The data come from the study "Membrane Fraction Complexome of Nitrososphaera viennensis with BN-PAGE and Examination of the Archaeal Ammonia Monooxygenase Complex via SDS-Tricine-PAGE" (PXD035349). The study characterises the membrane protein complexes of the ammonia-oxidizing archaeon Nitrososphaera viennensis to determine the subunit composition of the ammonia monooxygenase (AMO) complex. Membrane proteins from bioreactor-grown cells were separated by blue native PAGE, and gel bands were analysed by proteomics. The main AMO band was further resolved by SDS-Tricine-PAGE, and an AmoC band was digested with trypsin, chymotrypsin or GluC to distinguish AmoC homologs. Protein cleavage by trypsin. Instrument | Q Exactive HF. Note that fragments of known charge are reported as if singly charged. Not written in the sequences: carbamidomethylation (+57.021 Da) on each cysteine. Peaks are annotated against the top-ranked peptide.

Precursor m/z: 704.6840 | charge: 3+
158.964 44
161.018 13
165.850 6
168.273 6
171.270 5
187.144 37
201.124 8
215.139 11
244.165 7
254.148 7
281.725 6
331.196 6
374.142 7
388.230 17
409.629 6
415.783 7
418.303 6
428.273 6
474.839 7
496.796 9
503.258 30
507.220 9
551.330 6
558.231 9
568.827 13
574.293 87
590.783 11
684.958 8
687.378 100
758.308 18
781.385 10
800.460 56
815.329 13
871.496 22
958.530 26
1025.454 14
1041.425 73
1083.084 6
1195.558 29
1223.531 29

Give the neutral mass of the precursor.
2111.030 Da, where the mass equals 3 times (m/z − 1.00728).

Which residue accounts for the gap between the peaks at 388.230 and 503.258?
The residue mass of aspartate (D) is 115.027, which matches the gap of 115.028.

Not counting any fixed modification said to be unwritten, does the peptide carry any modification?
No, there is none to report.

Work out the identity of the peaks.
201.124 [internal LS] | 388.230 [y3] | 503.258 [y4] | 558.231 [b5] | 574.293 [y5] | 687.378 [y6] | 758.308 [b7] | 800.460 [y7] | 815.329 [b8] | 871.496 [y8] | 958.530 [y9] | 1041.425 [b10] | 1223.531 [b12-H2O]

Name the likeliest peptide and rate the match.
FSGHEAEGPELSALIADVNR - 0.99

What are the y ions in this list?
y3, y4, y5, y6, y7, y8 and y9.

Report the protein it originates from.
tRNA (guanine(46)-N(7))-methyltransferase (NVIE_015460, A0A060HKM2), residues 206 to 225.